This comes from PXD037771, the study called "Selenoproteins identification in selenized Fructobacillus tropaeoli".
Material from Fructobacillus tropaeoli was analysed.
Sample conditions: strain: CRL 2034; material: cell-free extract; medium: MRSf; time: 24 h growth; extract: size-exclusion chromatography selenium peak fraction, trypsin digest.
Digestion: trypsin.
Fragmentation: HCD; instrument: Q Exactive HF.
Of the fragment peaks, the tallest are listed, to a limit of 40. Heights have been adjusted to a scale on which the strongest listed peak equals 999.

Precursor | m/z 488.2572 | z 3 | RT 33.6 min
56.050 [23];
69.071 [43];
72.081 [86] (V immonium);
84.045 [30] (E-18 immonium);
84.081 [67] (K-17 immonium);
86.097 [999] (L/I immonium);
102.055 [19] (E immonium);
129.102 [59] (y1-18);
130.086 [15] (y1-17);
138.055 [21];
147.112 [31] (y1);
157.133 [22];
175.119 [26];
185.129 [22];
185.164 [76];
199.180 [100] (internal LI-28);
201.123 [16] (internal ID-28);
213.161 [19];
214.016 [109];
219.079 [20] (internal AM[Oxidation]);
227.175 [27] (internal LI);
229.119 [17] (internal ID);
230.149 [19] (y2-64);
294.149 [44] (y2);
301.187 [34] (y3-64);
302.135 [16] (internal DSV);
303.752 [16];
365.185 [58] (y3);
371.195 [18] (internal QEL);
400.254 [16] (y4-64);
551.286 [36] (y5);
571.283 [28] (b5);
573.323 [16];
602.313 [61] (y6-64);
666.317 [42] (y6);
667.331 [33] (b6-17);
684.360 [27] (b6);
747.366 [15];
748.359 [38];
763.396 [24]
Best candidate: ANKQELIDSVAM[Oxidation]K (confident)
PTMs: oxidation on M12
Formula: C61H107N17O22S
Precursor error: +0.0 ppm
Intensity explained: 80%
Cleavages seen: 7 of 12
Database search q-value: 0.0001
Organism: Fructobacillus tropaeoli